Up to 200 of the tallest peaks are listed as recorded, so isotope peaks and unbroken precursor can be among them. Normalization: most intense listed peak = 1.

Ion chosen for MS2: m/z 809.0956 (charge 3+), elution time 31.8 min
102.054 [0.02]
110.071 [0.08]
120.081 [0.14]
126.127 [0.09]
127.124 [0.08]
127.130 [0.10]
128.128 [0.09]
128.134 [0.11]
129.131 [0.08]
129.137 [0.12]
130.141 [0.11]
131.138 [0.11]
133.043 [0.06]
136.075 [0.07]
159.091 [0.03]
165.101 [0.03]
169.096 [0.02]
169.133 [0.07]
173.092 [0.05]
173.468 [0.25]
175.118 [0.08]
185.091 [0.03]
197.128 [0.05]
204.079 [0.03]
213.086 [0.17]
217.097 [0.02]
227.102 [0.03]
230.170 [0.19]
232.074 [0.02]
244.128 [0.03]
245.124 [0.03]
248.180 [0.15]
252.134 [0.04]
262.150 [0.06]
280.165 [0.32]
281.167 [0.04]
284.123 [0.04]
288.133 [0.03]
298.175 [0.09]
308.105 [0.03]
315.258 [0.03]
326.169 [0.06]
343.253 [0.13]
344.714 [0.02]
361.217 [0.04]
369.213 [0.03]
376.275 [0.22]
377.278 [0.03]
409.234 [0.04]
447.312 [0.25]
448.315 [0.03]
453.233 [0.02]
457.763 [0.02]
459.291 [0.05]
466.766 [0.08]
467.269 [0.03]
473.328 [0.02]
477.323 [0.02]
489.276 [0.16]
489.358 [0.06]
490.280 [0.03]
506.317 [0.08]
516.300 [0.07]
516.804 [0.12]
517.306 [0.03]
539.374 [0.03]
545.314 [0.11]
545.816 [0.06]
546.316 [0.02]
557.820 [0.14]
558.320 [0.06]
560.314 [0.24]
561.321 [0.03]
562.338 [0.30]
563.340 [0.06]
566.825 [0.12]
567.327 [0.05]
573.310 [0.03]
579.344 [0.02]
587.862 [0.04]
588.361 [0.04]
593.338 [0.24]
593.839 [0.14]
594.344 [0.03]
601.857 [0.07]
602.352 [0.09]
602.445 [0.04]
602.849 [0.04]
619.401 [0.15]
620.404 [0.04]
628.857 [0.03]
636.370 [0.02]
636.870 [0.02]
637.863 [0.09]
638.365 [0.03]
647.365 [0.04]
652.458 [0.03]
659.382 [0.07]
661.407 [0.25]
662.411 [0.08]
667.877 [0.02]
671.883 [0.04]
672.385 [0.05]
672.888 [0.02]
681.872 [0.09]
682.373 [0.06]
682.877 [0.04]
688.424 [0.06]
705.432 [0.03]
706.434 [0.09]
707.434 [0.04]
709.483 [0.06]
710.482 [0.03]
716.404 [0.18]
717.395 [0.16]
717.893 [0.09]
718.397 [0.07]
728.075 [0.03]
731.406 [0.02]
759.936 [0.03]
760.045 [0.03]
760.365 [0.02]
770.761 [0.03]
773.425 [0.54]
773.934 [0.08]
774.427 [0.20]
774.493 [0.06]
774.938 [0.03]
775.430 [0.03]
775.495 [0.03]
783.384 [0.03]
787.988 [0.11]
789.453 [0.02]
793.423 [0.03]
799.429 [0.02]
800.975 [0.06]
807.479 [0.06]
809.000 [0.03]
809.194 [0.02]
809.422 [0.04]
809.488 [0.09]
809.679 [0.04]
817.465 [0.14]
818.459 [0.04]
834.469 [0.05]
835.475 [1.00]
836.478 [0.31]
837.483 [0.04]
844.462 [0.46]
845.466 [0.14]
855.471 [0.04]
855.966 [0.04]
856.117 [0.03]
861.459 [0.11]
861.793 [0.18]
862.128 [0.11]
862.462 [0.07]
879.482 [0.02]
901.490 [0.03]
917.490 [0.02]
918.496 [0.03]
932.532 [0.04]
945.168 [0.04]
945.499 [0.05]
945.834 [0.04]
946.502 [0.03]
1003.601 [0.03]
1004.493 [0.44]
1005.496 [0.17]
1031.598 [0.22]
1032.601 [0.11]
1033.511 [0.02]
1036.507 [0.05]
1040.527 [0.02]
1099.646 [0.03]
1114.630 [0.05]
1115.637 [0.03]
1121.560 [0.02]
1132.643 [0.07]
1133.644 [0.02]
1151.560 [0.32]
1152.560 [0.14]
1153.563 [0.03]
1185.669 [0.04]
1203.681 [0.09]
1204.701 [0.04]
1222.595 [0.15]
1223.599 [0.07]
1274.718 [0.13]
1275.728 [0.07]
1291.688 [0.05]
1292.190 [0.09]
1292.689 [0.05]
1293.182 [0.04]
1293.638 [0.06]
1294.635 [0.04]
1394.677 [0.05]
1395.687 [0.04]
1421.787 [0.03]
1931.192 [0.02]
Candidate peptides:
- (tmt)-LYISEPVTAAFC(cam)AGGVAGAVSR, 0.99
PTMs: a TMT 6/10/11-plex tag on the N-terminus and carbamidomethylation on C12 | Monoisotopic mass: 2424.2674 Da | Explained intensity: 56% | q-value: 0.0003 | From protein: Mitochondrial thiamine pyrophosphate carrier 1 (CTHT_0045240, G0S9B6) | Protein positions: 45-66 | Species: Chaetomium thermophilum | Neutral mass: 2424.265 Da | Residues whose order the peaks leave open: G18-A19
Matched peaks:
mz,ion
102.05,E immonium
120.08,F immonium
126.13,tag reporter
127.12,tag reporter
127.13,tag reporter
128.13,tag reporter
128.13,tag reporter
129.13,tag reporter
129.14,tag reporter
130.14,tag reporter
131.14,tag reporter
133.04,C(cam) immonium
136.08,Y immonium
169.13,internal PV-CO
173.09,internal TA
175.12,y1
197.13,internal PV
204.08,internal C(cam)A-CO
227.10,internal EP
230.17,cleaved tag
232.07,internal C(cam)A
244.13,internal TAA
245.12,y2-NH3
262.15,y2
280.17,internal PVT-H2O
281.17,internal PVT-H2O isotope
298.18,internal PVT
308.11,internal FC(cam)
315.26,a1
326.17,internal EPV
343.25,b1
361.22,y3
369.21,internal PVTA
489.28,y5
490.28,y5 isotope
506.32,b2
560.31,y6
561.32,y6 isotope
619.40,b3
620.40,b3 isotope
659.38,y7
688.42,b4-H2O
706.43,b4
707.43,b4 isotope
716.40,y8
773.43,y9
774.43,y9 isotope
775.43,y9 2nd isotope
807.48,a5
817.47,b5-H2O
835.48,b5
836.48,b5 isotope
837.48,b5 2nd isotope
844.46,y10
845.47,y10 isotope
932.53,b6
1003.60,a7
1004.49,y11
1005.50,y11 isotope
1031.60,b7
1032.60,b7 isotope
1033.51,y21-NH3 2+
1114.63,b8-H2O
1115.64,b8-H2O isotope
1132.64,b8
1133.64,b8 isotope
1151.56,y12
1152.56,y12 isotope
1153.56,y12 2nd isotope
1185.67,b9-H2O
1203.68,b9
1222.60,y13
1223.60,y13 isotope
1274.72,b10
1275.73,b10 isotope
1293.64,y14
1294.64,y14 isotope
1394.68,y15
1395.69,y15 isotope
1421.79,b11

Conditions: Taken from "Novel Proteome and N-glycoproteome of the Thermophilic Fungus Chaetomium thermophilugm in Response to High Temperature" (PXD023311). Sample origin: Thermochaetoides thermophila. Recorded for this sample: strain: CGMCC 3.17990; material: mycelium; medium: CCM medium; time: 3 days growth; temperature: 30, 50 and 55 °C mixed in one TMT set; fraction: 7. The enzyme used for digestion was trypsin. Acquired on Q Exactive Plus with HCD.